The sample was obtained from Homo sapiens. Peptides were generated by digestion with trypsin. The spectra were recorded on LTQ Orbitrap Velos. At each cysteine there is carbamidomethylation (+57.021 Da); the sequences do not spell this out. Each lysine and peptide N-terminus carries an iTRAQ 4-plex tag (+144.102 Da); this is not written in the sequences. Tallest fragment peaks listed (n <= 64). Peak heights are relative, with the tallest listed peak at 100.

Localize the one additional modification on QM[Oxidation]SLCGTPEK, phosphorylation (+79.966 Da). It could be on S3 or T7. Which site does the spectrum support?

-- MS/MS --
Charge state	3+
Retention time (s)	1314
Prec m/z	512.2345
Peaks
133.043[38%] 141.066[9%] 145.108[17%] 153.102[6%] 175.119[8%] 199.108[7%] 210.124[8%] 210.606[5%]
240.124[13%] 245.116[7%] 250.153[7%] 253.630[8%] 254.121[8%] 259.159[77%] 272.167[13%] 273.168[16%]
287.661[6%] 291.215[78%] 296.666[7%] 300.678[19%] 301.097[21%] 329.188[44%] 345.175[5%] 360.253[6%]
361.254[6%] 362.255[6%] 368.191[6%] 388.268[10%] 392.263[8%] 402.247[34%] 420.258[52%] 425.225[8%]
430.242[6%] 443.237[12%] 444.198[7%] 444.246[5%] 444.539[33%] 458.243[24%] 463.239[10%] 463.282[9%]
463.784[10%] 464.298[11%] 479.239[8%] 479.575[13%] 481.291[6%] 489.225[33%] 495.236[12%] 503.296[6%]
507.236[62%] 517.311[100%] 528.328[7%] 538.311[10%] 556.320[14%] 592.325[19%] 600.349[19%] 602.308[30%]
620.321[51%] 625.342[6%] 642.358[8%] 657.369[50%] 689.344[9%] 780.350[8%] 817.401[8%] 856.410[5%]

Result: site T7, QM[Oxidation]SLCGT[Phospho]PEK. Ion evidence (b3 at 507.236, b4 at 620.321 and b5 at 780.350) fits T7, not S3.

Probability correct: 99%
Ion assignments:
133.043  imm. C(cam)
145.108  cleaved tag
250.153  y3-H2O^2
259.159  y3^2
273.168  b1
291.215  y1
300.678  y4-H3PO4^2
329.188  y5-H3PO4^2
402.247  y2-H2O
420.258  y2
443.237  b3-CH4SO
479.239  a3
479.575  prec-H3PO4^3
489.225  b3-H2O
507.236  b3
517.311  y3
556.320  b4-CH4SO
592.325  a4
600.349  y4-H3PO4
602.308  b4-H2O
620.321  b4
657.369  y5-H3PO4
780.350  b5
817.401  y6-H3PO4